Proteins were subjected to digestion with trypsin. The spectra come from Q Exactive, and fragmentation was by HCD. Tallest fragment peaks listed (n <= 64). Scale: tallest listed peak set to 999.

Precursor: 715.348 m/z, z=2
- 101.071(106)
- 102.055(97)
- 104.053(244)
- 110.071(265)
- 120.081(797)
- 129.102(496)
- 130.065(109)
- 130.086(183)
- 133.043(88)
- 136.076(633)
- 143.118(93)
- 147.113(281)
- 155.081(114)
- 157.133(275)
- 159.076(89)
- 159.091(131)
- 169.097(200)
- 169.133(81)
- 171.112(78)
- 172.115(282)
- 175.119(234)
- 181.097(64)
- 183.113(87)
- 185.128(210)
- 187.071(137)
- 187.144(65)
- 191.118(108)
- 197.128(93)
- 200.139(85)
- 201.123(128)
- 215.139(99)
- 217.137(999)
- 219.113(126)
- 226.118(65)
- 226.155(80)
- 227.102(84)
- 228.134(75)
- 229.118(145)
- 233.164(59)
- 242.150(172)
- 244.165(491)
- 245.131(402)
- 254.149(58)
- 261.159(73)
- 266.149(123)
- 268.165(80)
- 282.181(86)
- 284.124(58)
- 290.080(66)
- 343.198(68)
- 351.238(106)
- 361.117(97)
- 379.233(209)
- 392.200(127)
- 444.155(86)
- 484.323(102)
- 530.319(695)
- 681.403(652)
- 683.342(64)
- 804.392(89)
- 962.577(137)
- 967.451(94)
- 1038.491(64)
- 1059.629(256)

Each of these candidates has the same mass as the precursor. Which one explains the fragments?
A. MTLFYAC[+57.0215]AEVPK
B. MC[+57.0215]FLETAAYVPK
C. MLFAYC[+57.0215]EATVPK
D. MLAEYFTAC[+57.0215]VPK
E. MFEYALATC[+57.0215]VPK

It's C: MLFAYC[+57.0215]EATVPK. Matching b and y ions: 2 for A, 2 for B, 7 for C, 3 for D and 2 for E.

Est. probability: 99%
Matched peaks: {"a(2)": 217.137, "imm(F)": 120.081, "imm(Y)": 136.076, "y(1)-H2O": 129.102, "y(2)": 244.165, "b(2)": 245.131, "y(1)": 147.113, "imm(M)": 104.053, "y(1)-NH3": 130.086, "b(3)": 392.200, "int C[+57.0215]EA": 361.117, "imm(E)": 102.055, "y(8)": 967.451, "y(7)": 804.392, "imm(C(cam))": 133.043, "y(2)-H2O": 226.155, "y(9)": 1038.491}